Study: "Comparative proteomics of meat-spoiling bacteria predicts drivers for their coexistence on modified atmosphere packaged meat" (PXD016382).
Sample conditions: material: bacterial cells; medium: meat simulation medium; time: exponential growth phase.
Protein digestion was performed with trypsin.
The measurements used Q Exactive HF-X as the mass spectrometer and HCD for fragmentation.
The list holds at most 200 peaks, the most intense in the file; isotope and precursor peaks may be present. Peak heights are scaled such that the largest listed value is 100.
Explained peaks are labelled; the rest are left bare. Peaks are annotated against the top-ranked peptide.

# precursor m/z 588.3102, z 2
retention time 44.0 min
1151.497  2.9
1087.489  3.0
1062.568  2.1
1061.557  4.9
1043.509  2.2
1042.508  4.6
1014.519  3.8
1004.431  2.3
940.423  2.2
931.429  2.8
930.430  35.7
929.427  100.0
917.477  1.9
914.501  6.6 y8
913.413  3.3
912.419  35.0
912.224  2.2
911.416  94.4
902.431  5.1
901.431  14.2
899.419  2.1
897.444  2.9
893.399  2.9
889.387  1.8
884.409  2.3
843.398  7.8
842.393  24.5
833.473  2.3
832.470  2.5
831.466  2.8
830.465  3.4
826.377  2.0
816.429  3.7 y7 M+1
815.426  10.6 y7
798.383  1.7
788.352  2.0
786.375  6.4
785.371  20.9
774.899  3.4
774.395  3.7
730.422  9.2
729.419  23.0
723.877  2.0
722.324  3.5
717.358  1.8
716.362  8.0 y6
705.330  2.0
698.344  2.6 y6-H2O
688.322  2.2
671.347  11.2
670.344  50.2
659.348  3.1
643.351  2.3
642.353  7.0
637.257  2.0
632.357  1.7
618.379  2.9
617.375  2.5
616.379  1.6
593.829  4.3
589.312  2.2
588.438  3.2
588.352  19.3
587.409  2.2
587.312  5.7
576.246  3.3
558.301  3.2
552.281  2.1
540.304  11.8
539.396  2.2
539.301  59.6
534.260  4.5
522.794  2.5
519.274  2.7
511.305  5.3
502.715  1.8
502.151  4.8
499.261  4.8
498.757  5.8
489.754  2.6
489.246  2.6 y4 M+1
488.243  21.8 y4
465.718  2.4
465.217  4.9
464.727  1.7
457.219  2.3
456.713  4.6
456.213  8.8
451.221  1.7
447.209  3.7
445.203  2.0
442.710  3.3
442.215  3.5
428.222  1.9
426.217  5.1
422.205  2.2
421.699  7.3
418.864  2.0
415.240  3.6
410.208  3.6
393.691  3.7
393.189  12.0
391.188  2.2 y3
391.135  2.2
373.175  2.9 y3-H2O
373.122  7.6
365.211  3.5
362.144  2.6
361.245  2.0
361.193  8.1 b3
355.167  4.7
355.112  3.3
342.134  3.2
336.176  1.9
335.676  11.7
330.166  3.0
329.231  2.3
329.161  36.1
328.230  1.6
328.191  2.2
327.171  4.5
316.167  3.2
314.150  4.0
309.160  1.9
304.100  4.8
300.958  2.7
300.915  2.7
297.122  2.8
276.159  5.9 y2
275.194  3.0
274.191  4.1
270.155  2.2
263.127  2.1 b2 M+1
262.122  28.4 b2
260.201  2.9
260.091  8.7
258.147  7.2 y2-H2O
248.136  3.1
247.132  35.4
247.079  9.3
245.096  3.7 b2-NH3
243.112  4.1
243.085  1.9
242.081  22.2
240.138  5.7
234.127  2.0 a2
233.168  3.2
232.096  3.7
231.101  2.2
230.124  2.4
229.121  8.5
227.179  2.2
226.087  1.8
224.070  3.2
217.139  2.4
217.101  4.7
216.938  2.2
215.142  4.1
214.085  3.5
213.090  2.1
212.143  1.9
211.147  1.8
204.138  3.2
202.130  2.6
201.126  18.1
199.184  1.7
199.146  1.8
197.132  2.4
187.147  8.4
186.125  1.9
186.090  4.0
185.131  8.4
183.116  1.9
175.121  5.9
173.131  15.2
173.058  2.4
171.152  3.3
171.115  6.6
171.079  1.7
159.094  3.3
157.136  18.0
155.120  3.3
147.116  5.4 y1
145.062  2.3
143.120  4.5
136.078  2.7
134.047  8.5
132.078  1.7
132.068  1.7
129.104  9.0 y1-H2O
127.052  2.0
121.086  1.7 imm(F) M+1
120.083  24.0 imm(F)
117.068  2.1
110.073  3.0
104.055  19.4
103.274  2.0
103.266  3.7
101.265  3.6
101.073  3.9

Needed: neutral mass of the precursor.
M = (m/z − 1.00728) × 2 = 1174.606 Da.

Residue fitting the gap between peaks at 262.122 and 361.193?
Gap: 99.071 | Match: valine (V) | Residue mass: 99.068

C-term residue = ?
Lysine, i.e. K.

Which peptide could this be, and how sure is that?
- FNVVEVPDEK (confidence 98%)

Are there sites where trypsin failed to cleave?
Missed sites: 0.